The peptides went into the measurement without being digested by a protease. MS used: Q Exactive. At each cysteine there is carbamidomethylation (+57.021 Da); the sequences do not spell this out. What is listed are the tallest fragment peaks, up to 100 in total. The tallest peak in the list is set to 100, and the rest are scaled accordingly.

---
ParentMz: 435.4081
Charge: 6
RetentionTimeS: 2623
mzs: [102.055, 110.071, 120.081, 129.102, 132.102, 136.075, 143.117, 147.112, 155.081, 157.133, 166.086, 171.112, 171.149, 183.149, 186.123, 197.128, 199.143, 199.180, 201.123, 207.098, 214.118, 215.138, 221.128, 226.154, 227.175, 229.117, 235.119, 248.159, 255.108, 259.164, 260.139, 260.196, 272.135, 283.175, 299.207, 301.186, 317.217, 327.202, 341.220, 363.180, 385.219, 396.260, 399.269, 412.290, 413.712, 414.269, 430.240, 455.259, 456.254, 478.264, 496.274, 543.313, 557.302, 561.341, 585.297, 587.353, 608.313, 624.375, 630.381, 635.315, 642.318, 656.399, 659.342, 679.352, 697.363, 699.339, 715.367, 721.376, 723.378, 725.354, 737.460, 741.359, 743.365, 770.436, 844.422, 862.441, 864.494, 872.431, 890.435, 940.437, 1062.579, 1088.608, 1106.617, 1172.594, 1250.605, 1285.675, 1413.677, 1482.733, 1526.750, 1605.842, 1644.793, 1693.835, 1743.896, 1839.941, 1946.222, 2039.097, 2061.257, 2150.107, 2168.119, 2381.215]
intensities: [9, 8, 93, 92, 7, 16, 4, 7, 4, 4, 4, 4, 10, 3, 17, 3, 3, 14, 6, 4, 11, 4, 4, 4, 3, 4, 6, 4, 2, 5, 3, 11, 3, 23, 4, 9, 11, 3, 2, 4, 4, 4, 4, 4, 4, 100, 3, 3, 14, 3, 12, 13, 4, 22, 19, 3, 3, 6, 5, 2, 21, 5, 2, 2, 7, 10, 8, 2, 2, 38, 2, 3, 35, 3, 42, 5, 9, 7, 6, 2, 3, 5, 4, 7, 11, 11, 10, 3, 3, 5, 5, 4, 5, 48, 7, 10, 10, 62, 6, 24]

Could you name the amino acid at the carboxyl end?
Lysine (K).

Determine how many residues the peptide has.
23 amino acid residues.

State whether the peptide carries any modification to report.
No, none to report.

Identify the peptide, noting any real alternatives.
IIGGVEAKPHSRPYMAYLKFTTK (prob. 0.99)

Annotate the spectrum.
120.081 is immonium F, 129.102 is y1-H2O, 2150.107 is y18-H2O, 1839.941 is y15, 2381.215 is y21, 136.075 is immonium Y, 199.180 is a2, 496.274 is y4, 214.118 is GGV internal, 2039.097 is y17, 102.055 is immonium E, 110.071 is immonium H, 147.112 is y1, 624.375 is y5, 2168.119 is y18, 1605.842 is y13, 248.159 is y2, 327.202 is IGGV internal, 478.264 is y4-H2O, 227.175 is b2, 341.220 is b4, 737.460 is y6, 723.378 is y18^3+

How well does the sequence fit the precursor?
The m/z should be 435.4080 in theory, so the error is +0.2 ppm.